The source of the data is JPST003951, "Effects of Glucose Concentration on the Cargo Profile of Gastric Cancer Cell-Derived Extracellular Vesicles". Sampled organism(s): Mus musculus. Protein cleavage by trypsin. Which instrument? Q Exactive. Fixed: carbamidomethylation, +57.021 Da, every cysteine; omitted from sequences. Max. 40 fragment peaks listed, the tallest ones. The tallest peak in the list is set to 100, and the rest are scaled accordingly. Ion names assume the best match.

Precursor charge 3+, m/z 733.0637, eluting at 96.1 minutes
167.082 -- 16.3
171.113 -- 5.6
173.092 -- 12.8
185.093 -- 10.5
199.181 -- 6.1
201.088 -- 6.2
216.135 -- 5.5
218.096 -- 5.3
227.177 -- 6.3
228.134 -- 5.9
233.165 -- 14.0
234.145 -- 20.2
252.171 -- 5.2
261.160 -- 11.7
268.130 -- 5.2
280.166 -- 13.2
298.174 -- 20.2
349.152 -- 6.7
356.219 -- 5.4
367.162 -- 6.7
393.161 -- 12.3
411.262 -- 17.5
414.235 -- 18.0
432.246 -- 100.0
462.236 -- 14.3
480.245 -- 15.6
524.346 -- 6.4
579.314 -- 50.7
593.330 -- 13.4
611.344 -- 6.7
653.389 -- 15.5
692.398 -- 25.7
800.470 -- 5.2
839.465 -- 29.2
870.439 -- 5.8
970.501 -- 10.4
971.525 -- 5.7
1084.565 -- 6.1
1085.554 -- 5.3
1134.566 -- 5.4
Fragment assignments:
| m/z | ion |
|---|---|
| 234.145 | y2 |
| 432.246 | y4 |
| 579.314 | y5 |
| 692.398 | y6 |
| 839.465 | y7 |
| 970.501 | y8 |
| 201.088 | b2 |
| 611.344 | b6 |
| 216.135 | y2-H2O |
| 414.235 | y4-H2O |
| 367.162 | b4-H2O |
| 480.245 | b5-H2O |
| 593.330 | b6-H2O |
| 173.092 | a2 |
| 167.082 | int PS-H2O |
| 185.093 | int PS |
| 199.181 | int IL-CO |
| 227.177 | int IL |
| 228.134 | int IN |
| 233.165 | int FI-CO |
| 261.160 | int FI |
| 280.166 | int PSI-H2O |
| 298.174 | int PSI |
| 356.219 | int LIE |
| 393.161 | int NMF |
| 411.262 | int PSIL |
| 524.346 | int PSILI |
| 653.389 | int PSILIE |
Proposed peptide: EAPSILIEFINMFLFPTSK
Probability: 99%
Mods: none | Calculated monoisotopic mass: 2196.1541 Da | Precursor mass error: +6.9 ppm | Matched intensity: 86% | Cleavages seen: 8 of 18 | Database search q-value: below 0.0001 | Neutral mass: 2196.169 Da